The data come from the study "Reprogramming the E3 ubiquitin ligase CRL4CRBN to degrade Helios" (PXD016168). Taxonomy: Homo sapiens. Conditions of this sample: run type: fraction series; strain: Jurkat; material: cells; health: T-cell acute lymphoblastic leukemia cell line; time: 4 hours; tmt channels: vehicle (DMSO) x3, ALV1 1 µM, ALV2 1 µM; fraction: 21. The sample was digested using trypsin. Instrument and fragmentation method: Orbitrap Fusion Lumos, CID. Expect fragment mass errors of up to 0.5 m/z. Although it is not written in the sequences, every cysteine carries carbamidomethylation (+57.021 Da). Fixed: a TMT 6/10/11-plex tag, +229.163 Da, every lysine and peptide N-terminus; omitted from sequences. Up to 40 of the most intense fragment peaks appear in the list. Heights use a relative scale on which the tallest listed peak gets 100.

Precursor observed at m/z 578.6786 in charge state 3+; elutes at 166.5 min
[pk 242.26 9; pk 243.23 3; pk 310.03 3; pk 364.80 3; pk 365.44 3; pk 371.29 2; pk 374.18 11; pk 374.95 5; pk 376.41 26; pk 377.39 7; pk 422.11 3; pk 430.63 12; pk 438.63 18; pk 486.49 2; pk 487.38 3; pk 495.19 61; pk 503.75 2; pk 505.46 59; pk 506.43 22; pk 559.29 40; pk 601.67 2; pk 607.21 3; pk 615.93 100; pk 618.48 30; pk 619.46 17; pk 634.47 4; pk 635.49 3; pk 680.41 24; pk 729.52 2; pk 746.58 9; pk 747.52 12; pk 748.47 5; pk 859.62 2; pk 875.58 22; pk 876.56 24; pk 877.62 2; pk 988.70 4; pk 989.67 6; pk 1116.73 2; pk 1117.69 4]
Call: FQELQLQLEK
ID confidence: 0.99
Modified residues: only the fixed ones
Error: +0.6 ppm
Matched intensity: 57%
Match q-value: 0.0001
Source protein: Centromere protein F (CENPF, P49454)
Protein positions: 315-324
Neutral mass: 1733.014 Da
Residues the ladder does not order: Q2-E3, L8-E9
Annotation: 495.19 b(6)²⁺, 505.46 y(2) or b(2), 559.29 b(7)²⁺, 618.48 y(3), 376.41 y(1), 875.58 b(5), 438.63 b(5)²⁺, 430.63 y(5)²⁺, 747.52 b(4), 374.18 y(4)²⁺ or b(4)²⁺, 746.58 y(4), 377.39 b(1), 748.47 b(4) 13C, 634.47 b(3), 988.70 b(6), 310.03 y(3)²⁺, 859.62 y(5), 1116.73 b(7)